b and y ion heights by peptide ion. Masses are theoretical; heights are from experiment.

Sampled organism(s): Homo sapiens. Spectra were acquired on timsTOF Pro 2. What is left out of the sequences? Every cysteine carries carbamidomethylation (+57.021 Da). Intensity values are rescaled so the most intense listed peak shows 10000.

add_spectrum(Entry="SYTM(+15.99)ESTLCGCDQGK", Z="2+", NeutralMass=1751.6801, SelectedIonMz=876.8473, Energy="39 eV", ms2={251.103: (10000, "b2"), 352.150: (7153, "b3"), 447.220: (3164, "y4"), 499.186: (9175, "b4"), 628.228: (7217, "b5"), 664.272: (5127, "y6"), 715.260: (6455, "b6"), 824.303: (5947, "y7"), 929.392: (4558, "b8"), 937.387: (5884, "y8"), 1038.434: (6646, "y9"), 1125.466: (3418, "y10"), 1146.444: (8799, "b10"), 1254.509: (3545, "y11"), 1401.544: (4619, "y12")})

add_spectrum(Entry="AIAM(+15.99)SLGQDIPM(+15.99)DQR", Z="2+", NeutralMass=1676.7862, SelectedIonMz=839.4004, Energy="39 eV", ms2={303.178: (7588, "y2"), 490.233: (8896, "b5"), 662.293: (10000, "y5"), 775.377: (6416, "y6"), 788.397: (8071, "b8"), 890.404: (7173, "y7"), 1075.484: (9243, "y9"), 1188.568: (5864, "y10")})

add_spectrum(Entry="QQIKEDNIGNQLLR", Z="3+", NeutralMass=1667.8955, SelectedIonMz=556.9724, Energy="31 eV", ms2={288.203: (2986, "y2"), 350.709: (4294, "y6(2+)"), 401.287: (3252, "y3"), 498.303: (2454, "b4"), 529.346: (3027, "y4"), 570.786: (3271, "b10(2+)"), 643.389: (2803, "y5"), 700.410: (10000, "y6"), 706.896: (2576, "y12(2+)"), 742.373: (2332, "b6"), 813.494: (3066, "y7"), 856.416: (1984, "b7"), 1140.564: (1390, "b10"), 1171.607: (3435, "y10")})

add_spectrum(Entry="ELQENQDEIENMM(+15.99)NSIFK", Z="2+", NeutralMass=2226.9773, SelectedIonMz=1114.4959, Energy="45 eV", ms2={294.181: (10000, "y2"), 614.278: (7427, "b5"), 857.364: (7476, "b7"), 986.406: (2622, "b8"), 1000.459: (7720, "y8"), 1129.502: (6895, "y9")})

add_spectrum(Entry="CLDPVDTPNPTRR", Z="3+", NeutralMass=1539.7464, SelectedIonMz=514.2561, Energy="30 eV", ms2={370.712: (3047, "y6(2+)"), 389.149: (2522, "b3"), 421.236: (3455, "y7(2+)"), 528.283: (4114, "y9(2+)"), 529.320: (901, "y4"), 576.810: (10000, "y10(2+)"), 585.270: (1697, "b5"), 634.323: (5420, "y11(2+)"), 690.865: (1246, "y12(2+)"), 700.297: (1411, "b6"), 740.416: (2057, "y6"), 801.345: (1351, "b7"), 841.464: (1501, "y7"), 956.491: (1171, "y8"), 1055.559: (1186, "y9")})

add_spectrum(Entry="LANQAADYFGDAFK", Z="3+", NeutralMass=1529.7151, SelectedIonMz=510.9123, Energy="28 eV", ms2={294.181: (4114, "y2"), 299.171: (5728, "b3"), 365.218: (4233, "y3"), 427.230: (4556, "b4"), 498.267: (6372, "b5"), 537.267: (10000, "y5"), 569.304: (3508, "b6"), 684.331: (5405, "b7"), 684.335: (403, "y6"), 847.394: (2379, "b8"), 847.398: (1896, "y7"), 962.425: (2542, "y8"), 1033.463: (5322, "y9")})

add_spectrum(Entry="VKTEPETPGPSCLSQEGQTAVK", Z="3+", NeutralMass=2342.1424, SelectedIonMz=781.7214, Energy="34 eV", ms2={246.181: (8496, "y2"), 329.218: (6021, "b3"), 458.261: (5483, "b4"), 470.243: (4224, "b9(2+)"), 474.243: (6406, "y9(2+)"), 530.785: (5874, "y10(2+)"), 562.285: (2913, "b11(2+)"), 603.346: (4902, "y6"), 610.801: (6357, "y11(2+)"), 642.300: (7959, "b12(2+)"), 684.356: (6553, "b6"), 698.842: (10000, "b13(2+)"), 702.843: (4563, "y13(2+)"), 731.354: (5146, "y14(2+)"), 732.389: (1213, "y7"), 742.359: (6699, "b14(2+)"), 779.880: (6553, "y15(2+)"), 785.404: (4077, "b7"), 806.388: (5435, "b15(2+)"), 860.447: (7280, "y8"), 870.909: (4370, "b16(2+)"), 894.925: (6748, "y17(2+)"), 939.478: (6118, "b9"), 943.452: (5679, "y18(2+)"), 947.479: (8643, "y9"), 963.449: (7427, "b18(2+)"), 1013.973: (6021, "b19(2+)"), 1060.563: (7183, "y10"), 1099.026: (3738, "b21(2+)"), 1220.594: (2427, "y11"), 1396.678: (3884, "b13")})

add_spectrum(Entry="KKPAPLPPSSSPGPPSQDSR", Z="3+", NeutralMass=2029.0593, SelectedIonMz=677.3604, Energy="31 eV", ms2={470.728: (7930, "y9(2+)"), 502.300: (8223, "b10(2+)"), 545.816: (9053, "b11(2+)"), 592.269: (3491, "y5"), 622.854: (10000, "b13(2+)"), 635.424: (8403, "b6"), 689.321: (4202, "y6"), 786.374: (5146, "y7"), 843.396: (6274, "y8"), 940.448: (6274, "y9"), 1298.597: (2900, "y13")})

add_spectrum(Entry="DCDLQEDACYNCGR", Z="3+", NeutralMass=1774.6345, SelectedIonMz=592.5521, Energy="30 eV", ms2={276.065: (4204, "b2"), 335.142: (4663, "y5(2+)"), 391.092: (2091, "b3"), 392.171: (5425, "y3"), 450.676: (4097, "y7(2+)"), 504.176: (3530, "b4"), 506.214: (10000, "y4"), 572.711: (2157, "y9(2+)"), 632.234: (7124, "b5"), 669.277: (8564, "y5"), 761.277: (4160, "b6"), 829.308: (5532, "y6"), 876.304: (2964, "b7"), 900.345: (4575, "y7"), 947.341: (2659, "b8"), 1015.372: (1743, "y8"), 1107.372: (2722, "b9"), 1144.415: (218, "y9"), 1272.473: (2070, "y10")})

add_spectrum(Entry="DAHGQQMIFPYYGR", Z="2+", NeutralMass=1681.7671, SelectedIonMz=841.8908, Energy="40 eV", ms2={324.130: (6333, "b3"), 381.152: (5928, "b4"), 395.204: (5293, "y3"), 509.210: (4570, "b5"), 558.267: (9229, "y4"), 637.269: (4614, "b6"), 655.320: (10000, "y5"), 768.309: (5791, "b7"), 802.388: (1720, "y6"), 881.393: (6426, "b8"), 915.472: (5610, "y7"), 1028.462: (5522, "b9"), 1046.513: (5342, "y8"), 1174.571: (4299, "y9"), 1359.651: (7285, "y11")})

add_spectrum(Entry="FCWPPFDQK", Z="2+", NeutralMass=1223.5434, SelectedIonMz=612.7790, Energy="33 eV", ms2={308.106: (5723, "b2"), 390.198: (8975, "y3"), 494.186: (4639, "b3"), 634.320: (10000, "y5"), 731.372: (7349, "y6"), 917.452: (6387, "y7")})

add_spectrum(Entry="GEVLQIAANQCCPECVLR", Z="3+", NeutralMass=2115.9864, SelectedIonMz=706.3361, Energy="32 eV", ms2={286.140: (7324, "b3"), 399.224: (3464, "b4"), 527.282: (6104, "b5"), 547.233: (10000, "y8(2+)"), 547.302: (5591, "y4"), 640.366: (3071, "b6"), 668.284: (8188, "y10(2+)"), 676.345: (3386, "y5"), 703.802: (5552, "y11(2+)"), 711.404: (5000, "b7"), 739.321: (6182, "y12(2+)"), 773.397: (4172, "y6"), 782.441: (3228, "b8"), 795.863: (3938, "y13(2+)"), 916.434: (6064, "y15(2+)"), 933.428: (3425, "y7"), 1093.459: (4607, "y8")})

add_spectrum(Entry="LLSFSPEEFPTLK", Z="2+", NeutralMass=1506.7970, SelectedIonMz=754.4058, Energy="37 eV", ms2={227.175: (4973, "b2"), 314.207: (3464, "b3"), 458.297: (6733, "y4"), 461.276: (2905, "b4"), 548.308: (4106, "b5"), 605.366: (4749, "y5"), 734.408: (3716, "y6"), 863.451: (4050, "y7"), 903.446: (2374, "b8"), 960.504: (10000, "y8"), 1047.536: (6650, "y9"), 1050.514: (3604, "b9"), 1194.604: (3018, "y10"), 1281.636: (4722, "y11")})